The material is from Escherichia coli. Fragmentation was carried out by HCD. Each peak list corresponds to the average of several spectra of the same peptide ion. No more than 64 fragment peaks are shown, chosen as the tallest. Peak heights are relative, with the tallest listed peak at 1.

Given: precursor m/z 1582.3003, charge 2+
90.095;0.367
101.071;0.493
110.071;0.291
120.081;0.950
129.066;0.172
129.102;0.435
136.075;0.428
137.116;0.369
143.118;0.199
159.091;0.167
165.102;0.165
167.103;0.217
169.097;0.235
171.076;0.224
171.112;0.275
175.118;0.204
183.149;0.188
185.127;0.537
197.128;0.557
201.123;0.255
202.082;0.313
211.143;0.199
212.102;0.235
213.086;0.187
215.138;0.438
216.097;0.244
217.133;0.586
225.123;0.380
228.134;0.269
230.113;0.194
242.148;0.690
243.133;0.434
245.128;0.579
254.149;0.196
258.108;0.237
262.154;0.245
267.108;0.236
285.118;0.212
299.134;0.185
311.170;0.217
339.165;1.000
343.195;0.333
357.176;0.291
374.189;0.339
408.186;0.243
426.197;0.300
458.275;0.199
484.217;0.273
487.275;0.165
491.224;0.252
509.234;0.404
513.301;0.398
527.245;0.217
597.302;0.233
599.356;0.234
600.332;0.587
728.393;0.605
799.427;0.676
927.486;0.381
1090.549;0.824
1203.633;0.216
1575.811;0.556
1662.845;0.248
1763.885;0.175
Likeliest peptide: ELNSTQPFQLLETSPQFIYQAQSGLTGR(+10) (almost certain)
Theoretical neutral mass: 3162.5861 Da; Matched intensity: 66%; Organism: Escherichia coli
Annotated peaks:
90.095;0.367 "none"
101.071;0.493 "immonium Q"
110.071;0.291 "none"
120.081;0.950 "immonium F"
129.066;0.172 "none"
129.102;0.435 "none"
136.075;0.428 "immonium Y"
137.116;0.369 "none"
143.118;0.199 "int GL-CO"
159.091;0.167 "none"
165.102;0.165 "none"
167.103;0.217 "none"
169.097;0.235 "none"
171.076;0.224 "none"
171.112;0.275 "int GL"
175.118;0.204 "none"
183.149;0.188 "none"
185.127;0.537 "y1"
197.128;0.557 "none"
201.123;0.255 "none"
202.082;0.313 "int NS"
211.143;0.199 "none"
212.102;0.235 "int TQ-H2O"
213.086;0.187 "none"
215.138;0.438 "a2"
216.097;0.244 "int QS"
217.133;0.586 "int PF-CO"
225.123;0.380 "b2-H2O"
228.134;0.269 "int LN"
230.113;0.194 "int TQ"
242.148;0.690 "y2"
243.133;0.434 "b2"
245.128;0.579 "int PF"
254.149;0.196 "none"
258.108;0.237 "none"
262.154;0.245 "none"
267.108;0.236 "none"
285.118;0.212 "none"
299.134;0.185 "none"
311.170;0.217 "none"
339.165;1.000 "b3-H2O"
343.195;0.333 "y3"
357.176;0.291 "b3"
374.189;0.339 "none"
408.186;0.243 "none"
426.197;0.300 "b4-H2O"
458.275;0.199 "none"
484.217;0.273 "none"
487.275;0.165 "none"
491.224;0.252 "int YQAQ"
509.234;0.404 "none"
513.301;0.398 "y5"
527.245;0.217 "b5-H2O"
597.302;0.233 "none"
599.356;0.234 "int PFQLL"
600.332;0.587 "y6"
728.393;0.605 "y7"
799.427;0.676 "y8"
927.486;0.381 "y9"
1090.549;0.824 "y10"
1203.633;0.216 "y11"
1575.811;0.556 "y14"
1662.845;0.248 "y15"
1763.885;0.175 "y16"